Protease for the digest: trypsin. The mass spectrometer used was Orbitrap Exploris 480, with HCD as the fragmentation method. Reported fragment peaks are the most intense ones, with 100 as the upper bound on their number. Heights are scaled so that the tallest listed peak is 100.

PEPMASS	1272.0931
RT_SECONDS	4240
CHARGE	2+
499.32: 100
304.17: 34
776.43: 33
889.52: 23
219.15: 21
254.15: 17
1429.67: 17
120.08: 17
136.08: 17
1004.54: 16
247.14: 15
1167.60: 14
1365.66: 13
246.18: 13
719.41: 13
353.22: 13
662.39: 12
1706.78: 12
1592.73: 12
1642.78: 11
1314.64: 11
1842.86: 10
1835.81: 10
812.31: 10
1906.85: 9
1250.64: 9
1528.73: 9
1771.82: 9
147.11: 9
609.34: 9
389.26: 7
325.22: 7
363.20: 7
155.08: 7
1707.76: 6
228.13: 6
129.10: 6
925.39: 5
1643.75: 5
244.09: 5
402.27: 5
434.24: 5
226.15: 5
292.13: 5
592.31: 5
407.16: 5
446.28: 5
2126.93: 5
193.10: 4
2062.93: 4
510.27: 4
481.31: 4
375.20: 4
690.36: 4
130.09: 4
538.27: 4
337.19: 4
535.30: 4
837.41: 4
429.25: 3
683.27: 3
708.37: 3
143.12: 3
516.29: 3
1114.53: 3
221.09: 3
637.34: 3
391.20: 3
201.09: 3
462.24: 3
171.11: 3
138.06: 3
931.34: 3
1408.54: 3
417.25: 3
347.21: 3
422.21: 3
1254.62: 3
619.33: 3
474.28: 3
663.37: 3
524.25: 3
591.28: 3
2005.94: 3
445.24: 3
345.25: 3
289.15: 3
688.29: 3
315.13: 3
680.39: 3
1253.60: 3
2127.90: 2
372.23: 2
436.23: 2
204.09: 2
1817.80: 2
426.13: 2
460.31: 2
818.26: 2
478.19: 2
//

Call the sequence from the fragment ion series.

Converting the precursor at m/z 1272.0931 (2+) to neutral mass gives 2542.172 Da.

From a start of water plus a proton (19.018), the y ions read from the C-terminal end:
y1 147.11: +128.09 = K
y2 246.18: +99.07 = V
y3 345.25: +99.07 = V
y4 402.27: +57.02 = G
y5 499.32: +97.05 = P
y6 662.39: +163.07 = Y
y7 719.41: +57.02 = G
y8 776.43: +57.02 = G
y9 889.52: +113.09 = L/I
y10 1004.54: +115.02 = D
y11 1167.60: +163.06 = Y
y12 1314.64: +147.04 = M(+15.99)
y13 1429.67: +115.03 = D
y14 1592.73: +163.06 = Y
y15 1706.78: +114.05 = N
y16 1835.81: +129.03 = E
y17 1906.85: +71.04 = A
y19 2126.93: +220.08 = a gap that may be G + Y (this step gives no order)
MH+ - last y ion: 416.25 = a gap of unknown composition

b ions in order from the N-terminus, measured from a proton (1.007):
b2 247.14: +246.13 = a gap that may be F + V (this step gives no order)
b3 304.17: +57.03 = G
b4 417.25: +113.08 = L/I
b6 637.34: +220.09 = a gap that may be G + Y (this step gives no order)
b7 708.37: +71.03 = A
b8 837.41: +129.04 = E
b10 1114.53: +277.12 = a gap that may be N + Y (this step gives no order)

So far the sequence reads [246.13]GL[220.09]AENYDM(+15.99)YDLGGYPGVVK, with masses in place of the unread parts. Any L could be I.

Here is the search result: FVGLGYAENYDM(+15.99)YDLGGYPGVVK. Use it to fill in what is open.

246.13 = FV (calculated 246.137)
220.09 = GY (calculated 220.085)
Peptide mass: 2542.173 Da (calculated).

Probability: 99%
Peaks accounted for: 147.11 -> y1 +K, 246.18 -> y2 +V, 345.25 -> y3 +V, 402.27 -> y4 +G, 499.32 -> y5 +P, 662.39 -> y6 +Y, 719.41 -> y7 +G, 776.43 -> y8 +G, 889.52 -> y9 +L, 1004.54 -> y10 +D, 1167.60 -> y11 +Y, 1314.64 -> y12 +M(+15.99), 1429.67 -> y13 +D, 1592.73 -> y14 +Y, 1706.78 -> y15 +N, 1835.81 -> y16 +E, 1906.85 -> y17 +A, 2126.93 -> y19 +GY, 247.14 -> b2 +FV, 304.17 -> b3 +G, 417.25 -> b4 +L, 637.34 -> b6 +GY, 708.37 -> b7 +A, 837.41 -> b8 +E, 1114.53 -> b10 +NY, 129.10 -> y1-H2O, 130.09 -> y1-NH3, 1250.64 -> y12-CH4SO, 1365.66 -> y13-CH4SO, 1528.73 -> y14-CH4SO, 1642.78 -> y15-CH4SO, 1771.82 -> y16-CH4SO, 1817.80 -> y16-H2O, 1842.86 -> y17-CH4SO, 2062.93 -> y19-CH4SO, 619.33 -> b6-H2O, 690.36 -> b7-H2O, 219.15 -> a2, 609.34 -> a6, 143.12 -> GL-CO internal, 155.08 -> PG internal, 171.11 -> GL internal, 193.10 -> GY-CO internal, 201.09 -> AE internal, 221.09 -> GY internal, 228.13 -> GLG internal, 244.09 -> EN internal, 254.15 -> PGV internal, 292.13 -> GYA internal, 315.13 -> AEN internal, 353.22 -> PGVV internal, 391.20 -> GLGY internal, 407.16 -> ENY internal, 426.13 -> YDM(+15.99) internal, 478.19 -> YAEN internal, 120.08 -> immonium F, 136.08 -> immonium Y